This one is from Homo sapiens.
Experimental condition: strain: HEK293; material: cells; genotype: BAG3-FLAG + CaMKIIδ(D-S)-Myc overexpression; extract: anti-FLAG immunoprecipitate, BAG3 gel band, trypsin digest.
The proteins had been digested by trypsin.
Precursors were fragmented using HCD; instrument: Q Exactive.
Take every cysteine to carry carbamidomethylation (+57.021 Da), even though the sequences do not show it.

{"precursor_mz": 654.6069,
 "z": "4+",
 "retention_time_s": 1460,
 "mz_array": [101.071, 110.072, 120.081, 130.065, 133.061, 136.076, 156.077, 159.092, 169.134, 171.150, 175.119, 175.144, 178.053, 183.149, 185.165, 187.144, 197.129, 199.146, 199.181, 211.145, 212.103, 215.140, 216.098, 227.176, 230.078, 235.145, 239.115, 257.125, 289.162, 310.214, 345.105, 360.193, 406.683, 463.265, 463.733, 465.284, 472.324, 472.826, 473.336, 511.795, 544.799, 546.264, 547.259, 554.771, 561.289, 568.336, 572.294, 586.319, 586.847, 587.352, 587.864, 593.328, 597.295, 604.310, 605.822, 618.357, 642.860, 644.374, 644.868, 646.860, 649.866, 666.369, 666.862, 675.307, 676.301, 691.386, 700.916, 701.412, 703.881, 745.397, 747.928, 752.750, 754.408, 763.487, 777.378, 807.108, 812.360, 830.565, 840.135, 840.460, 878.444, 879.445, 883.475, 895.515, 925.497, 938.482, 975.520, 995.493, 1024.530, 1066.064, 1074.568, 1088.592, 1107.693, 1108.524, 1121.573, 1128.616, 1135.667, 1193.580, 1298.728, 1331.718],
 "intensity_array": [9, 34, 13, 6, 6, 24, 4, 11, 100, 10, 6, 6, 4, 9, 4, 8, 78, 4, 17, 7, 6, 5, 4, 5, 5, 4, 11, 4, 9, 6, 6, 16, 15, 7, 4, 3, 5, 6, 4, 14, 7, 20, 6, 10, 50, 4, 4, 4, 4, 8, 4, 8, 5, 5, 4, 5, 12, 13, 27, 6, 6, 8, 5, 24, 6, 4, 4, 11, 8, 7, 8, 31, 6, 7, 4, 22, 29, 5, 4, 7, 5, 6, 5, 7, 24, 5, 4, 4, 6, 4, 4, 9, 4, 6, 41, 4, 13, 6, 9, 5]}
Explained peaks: {"101.071": "Imm-Q", "110.072": "Imm-H", "136.076": "Imm-Y", "169.134": "a2", "175.119": "y1", "183.149": "internal IP-CO", "197.129": "b2", "211.145": "internal IP", "289.162": "y2", "310.214": "internal IPV", "360.193": "b3", "406.683": "y7²⁺", "546.264": "y5", "561.289": "y10²⁺", "586.319": "b10²⁺", "642.860": "b11²⁺", "675.307": "y6", "691.386": "b12²⁺", "747.928": "b13²⁺", "752.750": "y20³⁺", "807.108": "y21³⁺", "812.360": "y7", "1024.530": "y9", "1121.573": "y10", "1128.616": "y20²⁺", "1331.718": "y12"}
Peptide matches:
  PVYPQLRPGYIPIPVLHEGAENR, probability 99%
Molecular formula: C121H187N33O32
Calculated mass: 2614.4020 Da
Mass error: -1.3 ppm
Cleavages seen: 12 of 22
Source protein: BAG family molecular chaperone regulator 3 (BAG3, O95817)
Position in protein: 84-106
Species: Homo sapiens
Measured neutral mass: 2614.398 Da